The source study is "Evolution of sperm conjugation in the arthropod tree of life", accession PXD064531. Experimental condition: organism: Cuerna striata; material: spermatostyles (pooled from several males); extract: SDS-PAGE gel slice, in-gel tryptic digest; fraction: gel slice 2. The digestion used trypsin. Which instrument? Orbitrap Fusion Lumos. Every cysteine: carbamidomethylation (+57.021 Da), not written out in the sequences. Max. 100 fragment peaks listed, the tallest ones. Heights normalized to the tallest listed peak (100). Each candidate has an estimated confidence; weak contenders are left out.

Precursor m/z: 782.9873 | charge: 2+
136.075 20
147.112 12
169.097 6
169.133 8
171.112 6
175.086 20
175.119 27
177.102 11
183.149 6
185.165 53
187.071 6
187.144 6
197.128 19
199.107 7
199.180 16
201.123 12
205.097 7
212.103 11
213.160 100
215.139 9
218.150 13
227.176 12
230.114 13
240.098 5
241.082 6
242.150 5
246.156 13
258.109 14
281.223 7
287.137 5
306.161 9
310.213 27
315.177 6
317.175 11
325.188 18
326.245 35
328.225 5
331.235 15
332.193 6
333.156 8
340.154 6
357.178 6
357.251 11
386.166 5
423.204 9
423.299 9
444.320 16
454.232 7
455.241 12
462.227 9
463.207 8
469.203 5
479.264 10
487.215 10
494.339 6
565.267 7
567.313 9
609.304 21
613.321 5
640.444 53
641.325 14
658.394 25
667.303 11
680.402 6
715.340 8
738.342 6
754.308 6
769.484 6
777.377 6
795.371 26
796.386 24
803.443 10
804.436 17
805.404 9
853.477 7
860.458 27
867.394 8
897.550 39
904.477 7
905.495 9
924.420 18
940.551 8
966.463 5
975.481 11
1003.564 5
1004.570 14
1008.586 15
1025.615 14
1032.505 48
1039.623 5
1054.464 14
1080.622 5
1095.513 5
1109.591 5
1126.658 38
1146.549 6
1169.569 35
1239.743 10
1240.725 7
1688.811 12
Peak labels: y1 147.112, a2 185.165, y2-NH3 201.123, b2 213.160, y2 218.150, int(GAE-H2O) 240.098, int(GAE) 258.109, int(TQG) 287.137, int(PVI) 310.213, b3 326.245, int(IIT) 328.225, y3 331.235, int(QGAE) 386.166, int(PVIL) 423.299, y4 444.320, int(PVILA) 494.339, y6 640.444, y7 769.484, y9 897.550, b10-H2O 1004.570, y10-NH3 1008.586, y10 1025.615, y11 1126.658, y12 1239.743
Assignment: IVIITQGAEPVILAK - 99%
PTMs: none
Elemental formula: C73H129N17O20
Explained intensity: 38%
Bonds covered: 11 of 14
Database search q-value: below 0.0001
Residues whose order the peaks leave open: I1-V2, G7-A8, P10-V11
Likely co-fragmented peptide: AFVHWYVGEGM[Oxidation]EEGEFSEAR, 3+, precursor 782.68. Ions: y1 175.119, y2 246.156, b4 455.241, y5 609.304, b5 641.325, y6 738.342, y7 795.371, b10 1146.549